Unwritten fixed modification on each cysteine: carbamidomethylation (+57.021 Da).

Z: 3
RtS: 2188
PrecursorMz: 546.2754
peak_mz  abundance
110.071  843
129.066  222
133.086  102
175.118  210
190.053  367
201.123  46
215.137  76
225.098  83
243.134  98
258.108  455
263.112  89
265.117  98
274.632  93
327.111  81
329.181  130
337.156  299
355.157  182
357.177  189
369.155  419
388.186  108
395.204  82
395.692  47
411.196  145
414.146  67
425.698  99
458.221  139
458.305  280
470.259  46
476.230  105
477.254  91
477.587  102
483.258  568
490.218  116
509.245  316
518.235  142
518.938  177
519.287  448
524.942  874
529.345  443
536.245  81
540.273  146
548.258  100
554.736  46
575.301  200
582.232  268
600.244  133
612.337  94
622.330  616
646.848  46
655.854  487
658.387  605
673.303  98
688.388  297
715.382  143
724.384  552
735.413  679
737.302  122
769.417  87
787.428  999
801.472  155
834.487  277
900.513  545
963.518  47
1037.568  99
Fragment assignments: 110.071 imm. H | 129.066 int AG | 175.118 y1 | 190.053 b1 | 215.137 int LE-CO | 225.098 int HS | 243.134 int LE | 258.108 int EAG | 263.112 b2-CH4SO | 327.111 b2 | 369.155 b6++ | 411.196 int HSSV | 414.146 b3 | 425.698 b7++ | 458.305 y4 | 483.258 y13+++ | 490.218 b8++ | 519.287 y9++ | 524.942 precursor-CH4SO+++ | 529.345 y5 | 536.245 b5-CH4SO | 540.273 precursor-H2O+++ | 554.736 b9++ | 582.232 b5-H2O | 600.244 b5 | 612.337 y11++ | 646.848 y12-H2O++ | 655.854 y12++ | 658.387 y6 | 673.303 b6-CH4SO | 715.382 y13-H2O++ | 724.384 y13++ | 737.302 b6 | 769.417 y7-H2O | 787.428 y7 | 900.513 y8 | 1037.568 y9
Shortlist: {"[Acetyl]-M[Oxidation]HSSVHLEEAGILR": 0.99}
Formula: C69H113N21O23S; Monoisotopic mass: 1635.8039 Da; Explained intensity: 68%; Bond coverage: 10 of 13; Order taken from the database: S4-V5, G11-L13

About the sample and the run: Sample species: Homo sapiens. Acquired with HCD fragmentation.